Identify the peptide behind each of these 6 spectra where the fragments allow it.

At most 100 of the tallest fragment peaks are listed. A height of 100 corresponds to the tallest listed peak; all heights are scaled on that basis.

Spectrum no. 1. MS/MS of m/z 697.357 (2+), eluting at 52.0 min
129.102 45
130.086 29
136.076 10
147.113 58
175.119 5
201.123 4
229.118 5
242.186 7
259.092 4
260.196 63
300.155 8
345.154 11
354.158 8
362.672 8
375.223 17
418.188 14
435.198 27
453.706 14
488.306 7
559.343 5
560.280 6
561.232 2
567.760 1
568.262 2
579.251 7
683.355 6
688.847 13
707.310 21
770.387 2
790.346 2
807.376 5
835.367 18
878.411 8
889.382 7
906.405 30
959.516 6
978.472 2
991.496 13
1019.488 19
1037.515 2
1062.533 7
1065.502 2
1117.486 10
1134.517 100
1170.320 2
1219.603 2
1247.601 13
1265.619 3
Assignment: RYDGSQQALDLK, probability 99%
Explained intensity: 91%
Cleavages seen: 8 of 11
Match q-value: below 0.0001
From protein: Nuclear RNA export factor 1 (NXF1, Q9UBU9)
Stretches of unproven order: R1-D3, G4-S5
What each peak is: 129.102 y1-H2O+, 130.086 y1-NH3+, 136.076 Y immonium, 147.113 y1+, 201.123 internal LD-CO, 229.118 internal LD, 242.186 y2-H2O+, 260.196 y2+, 300.155 internal ALD, 345.154 b6-H2O++, 354.158 b6++, 375.223 y3+, 418.188 b7++, 435.198 b3+, 453.706 b8++, 488.306 y4+, 559.343 y5+, 567.760 b10++, 579.251 b5+, 688.847 precursor-NH3++, 707.310 b6+, 807.376 a7+, 835.367 b7+, 878.411 a8+, 889.382 b8-NH3+, 906.405 b8+, 959.516 y9+, 991.496 a9+, 1019.488 b9+, 1117.486 b10-NH3+, 1134.517 b10+, 1219.603 y11-H2O+, 1247.601 b11+

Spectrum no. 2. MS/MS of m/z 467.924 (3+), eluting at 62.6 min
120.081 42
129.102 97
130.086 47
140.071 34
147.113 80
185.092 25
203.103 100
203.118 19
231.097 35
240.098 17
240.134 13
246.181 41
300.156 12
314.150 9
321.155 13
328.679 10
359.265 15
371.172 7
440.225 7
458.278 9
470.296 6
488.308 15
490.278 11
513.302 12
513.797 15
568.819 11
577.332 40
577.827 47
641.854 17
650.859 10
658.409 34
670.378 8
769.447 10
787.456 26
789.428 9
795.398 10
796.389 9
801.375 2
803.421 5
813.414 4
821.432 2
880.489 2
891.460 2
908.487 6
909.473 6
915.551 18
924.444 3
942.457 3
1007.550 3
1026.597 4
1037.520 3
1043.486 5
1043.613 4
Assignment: TESIAVQAENLVK, probability 80%; TESIAVQANELVK, probability 10%
Two adjacent residues could be the other way round.
What each peak is, taking the likeliest candidate: 129.102 y1-H2O+, 130.086 y1-NH3+, 147.113 y1+, 203.103 a2+, 231.097 b2+, 246.181 y2+, 359.265 y3+, 577.332 y11-H2O++, 577.827 y11-NH3++, 641.854 y12-H2O++, 650.859 y12++

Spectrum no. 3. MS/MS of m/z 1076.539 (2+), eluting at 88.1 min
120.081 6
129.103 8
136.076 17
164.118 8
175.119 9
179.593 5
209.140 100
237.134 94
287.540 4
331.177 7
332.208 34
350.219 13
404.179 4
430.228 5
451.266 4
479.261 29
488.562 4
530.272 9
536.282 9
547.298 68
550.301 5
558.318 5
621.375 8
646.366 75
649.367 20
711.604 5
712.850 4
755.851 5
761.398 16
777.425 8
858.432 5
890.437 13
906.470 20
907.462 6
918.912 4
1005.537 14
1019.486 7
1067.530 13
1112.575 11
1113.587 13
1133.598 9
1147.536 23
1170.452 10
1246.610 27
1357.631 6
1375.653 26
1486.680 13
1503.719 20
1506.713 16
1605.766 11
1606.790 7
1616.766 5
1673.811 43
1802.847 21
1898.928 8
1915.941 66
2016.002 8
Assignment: HVLEGLQEVQEEDVPFQR, probability 99%
Explained intensity: 84%
Cleavages seen: 14 of 17
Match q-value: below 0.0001
From protein: NFX1-type zinc finger-containing protein 1 (ZNFX1, Q9P2E3)
Stretches of unproven order: H1-V2, P15-Q17
What each peak is: 120.081 F immonium, 175.119 y1+, 209.140 a2+, 237.134 b2+, 332.208 b3-H2O+, 350.219 b3+, 451.266 a4+, 479.261 b4+, 530.272 y4-NH3+, 536.282 b5+, 547.298 y4+, 621.375 a6+, 646.366 y5+, 649.367 b6+, 761.398 y6+, 777.425 b7+, 890.437 y7+, 906.470 b8+, 1005.537 b9+, 1019.486 y8+, 1067.530 precursor-H2O++, 1133.598 b10+, 1147.536 y9+, 1246.610 y10+, 1357.631 y11-H2O+, 1375.653 y11+, 1486.680 y12-NH3+, 1503.719 y12+, 1506.713 b13+, 1605.766 b14+, 1673.811 y14+, 1802.847 y15+, 1898.928 y16-NH3+, 1915.941 y16+

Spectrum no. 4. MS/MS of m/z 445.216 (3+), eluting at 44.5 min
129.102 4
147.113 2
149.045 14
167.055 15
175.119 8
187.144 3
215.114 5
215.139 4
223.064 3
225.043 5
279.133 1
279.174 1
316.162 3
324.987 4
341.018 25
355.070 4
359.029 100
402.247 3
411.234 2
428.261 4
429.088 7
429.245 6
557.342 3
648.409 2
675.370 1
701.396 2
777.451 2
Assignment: HFNSM(+15.99)SGPATLR, probability 90%
Explained intensity: 6%
Cleavages seen: 3 of 11
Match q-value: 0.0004
From protein: Acyl-coenzyme A thioesterase 9, mitochondrial (ACOT9, Q9Y305)
Stretches of unproven order: H1-M5, S6-G7, P8-L11
What each peak is: 175.119 y1+, 279.174 y5++, 557.342 y5+, 701.396 y7+

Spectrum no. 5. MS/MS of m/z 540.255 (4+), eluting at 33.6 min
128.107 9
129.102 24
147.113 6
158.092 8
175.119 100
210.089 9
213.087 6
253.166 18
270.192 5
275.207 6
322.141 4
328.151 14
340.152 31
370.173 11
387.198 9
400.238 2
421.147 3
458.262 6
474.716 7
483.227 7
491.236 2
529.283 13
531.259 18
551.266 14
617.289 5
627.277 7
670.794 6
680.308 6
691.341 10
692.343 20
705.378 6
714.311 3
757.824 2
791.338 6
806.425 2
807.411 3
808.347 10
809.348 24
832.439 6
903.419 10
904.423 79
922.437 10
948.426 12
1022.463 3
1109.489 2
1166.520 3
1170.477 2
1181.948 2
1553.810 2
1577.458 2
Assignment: SKELVSSSSSGSDSDSEVDKK, probability 90%
Explained intensity: 16%
Cleavages seen: 11 of 20
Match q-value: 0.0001
From protein: Activated RNA polymerase II transcriptional coactivator p15 (SUB1, P53999)
Stretches of unproven order: S1-L4, V5-S6, D13-D15, S16-D19
What each peak is: 129.102 y1-H2O+, 147.113 y1+, 275.207 y2+, 328.151 b3-NH3+, 458.262 b4+, 617.289 b13-H2O++, 627.277 y12++, 670.794 y13++, 705.378 y6+, 714.311 y14++, 757.824 y15++, 1022.463 y9+, 1109.489 y10+, 1166.520 y11+

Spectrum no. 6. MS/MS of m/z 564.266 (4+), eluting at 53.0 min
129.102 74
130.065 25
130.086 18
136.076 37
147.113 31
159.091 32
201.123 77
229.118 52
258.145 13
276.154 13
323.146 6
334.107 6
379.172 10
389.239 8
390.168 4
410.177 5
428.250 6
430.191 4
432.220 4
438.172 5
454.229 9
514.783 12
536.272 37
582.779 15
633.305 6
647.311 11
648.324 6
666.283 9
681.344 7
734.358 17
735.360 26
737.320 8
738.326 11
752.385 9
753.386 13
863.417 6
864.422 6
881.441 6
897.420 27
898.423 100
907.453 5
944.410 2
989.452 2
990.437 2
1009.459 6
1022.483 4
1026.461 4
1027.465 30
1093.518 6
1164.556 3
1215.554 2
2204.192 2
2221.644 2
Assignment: KLGEM(+15.99)WNNTAADDKQPYEK, probability 99%
Explained intensity: 39%
Cleavages seen: 9 of 18
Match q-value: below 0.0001
From protein: High mobility group protein B1 (HMGB1, P09429)
Stretches of unproven order: K1-E4, M5-N8, D13-Q15, P16-Y17
What each peak is: 129.102 y1-H2O+, 130.086 y1-NH3+, 136.076 Y immonium, 147.113 y1+, 159.091 W immonium, 258.145 y2-H2O+, 276.154 y2+, 334.107 internal GEM(+15.99), 390.168 internal PYE, 428.250 b4+, 430.191 internal ADDK, 454.229 y7++, 536.272 y4+, 582.779 y10++, 633.305 y11++, 907.453 y7+, 989.452 b8+, 1022.483 y8+, 1093.518 y9+, 1164.556 y10+, 1215.554 b11-NH3+

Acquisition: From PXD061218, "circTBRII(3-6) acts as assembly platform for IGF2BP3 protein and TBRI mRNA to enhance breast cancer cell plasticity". The analysed material came from Homo sapiens. The sample: strain: MDA-MB-231; material: cell lysate; extract: RNA pull-down with biotinylated antisense probe, on-bead tryptic digest. Protease for the digest: trypsin. Which instrument and fragmentation? Orbitrap Exploris 480 and HCD.